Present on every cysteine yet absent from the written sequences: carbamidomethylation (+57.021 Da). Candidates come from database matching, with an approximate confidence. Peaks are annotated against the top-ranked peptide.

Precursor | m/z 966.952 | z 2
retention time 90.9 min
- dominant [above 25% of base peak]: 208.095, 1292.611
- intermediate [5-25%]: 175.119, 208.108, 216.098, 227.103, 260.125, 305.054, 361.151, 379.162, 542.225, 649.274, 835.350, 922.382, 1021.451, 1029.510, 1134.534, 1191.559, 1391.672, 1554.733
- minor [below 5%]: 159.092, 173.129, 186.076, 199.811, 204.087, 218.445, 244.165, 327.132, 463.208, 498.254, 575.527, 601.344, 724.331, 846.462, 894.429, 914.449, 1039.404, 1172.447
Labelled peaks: 175.119 is y(1) +R | 463.208 is y(4) +GCA | 649.274 is y(6) +GE | 835.350 is y(7) +W | 922.382 is y(8) +S | 1021.451 is y(9) +V | 1134.534 is y(10) +I | 1191.559 is y(11) +G | 1292.611 is y(12) +T | 1391.672 is y(13) +V | 1554.733 is y(14) +Y | 216.098 is b(2) +NT | 379.162 is b(3) +Y | 542.225 is b(4) +Y | 361.151 is b(3)-H2O | 724.331 is b(6)-H2O | 894.429 is b(8)-H2O | 327.132 is int YY | 159.092 is imm. W
Assignment: NTYYVTGIVSWGEGCAR (0.99)
Formula: C85H125N23O27S
Matched intensity: 54%
Bonds covered: 12 of 16
Observed mass: 1931.889 Da
Residues whose order the peaks leave open: N1-T2, G12-E13, G14-A16

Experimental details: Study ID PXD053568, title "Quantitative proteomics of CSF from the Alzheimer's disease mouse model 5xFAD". Sample: Mus musculus. The study tests how amyloid pathology in the 5xFAD Alzheimer's disease mouse model changes the cerebrospinal fluid proteome, using an improved CSF collection method. CSF from 7-month-old 5xFAD mice and wild-type littermates (n = 5 each) was analysed by label-free LC-MS/MS with both data-dependent and data-independent acquisition. The sample: material: cerebrospinal fluid. The protein sample was treated with trypsin for digestion. Spectra were recorded on Q Exactive HF using HCD fragmentation.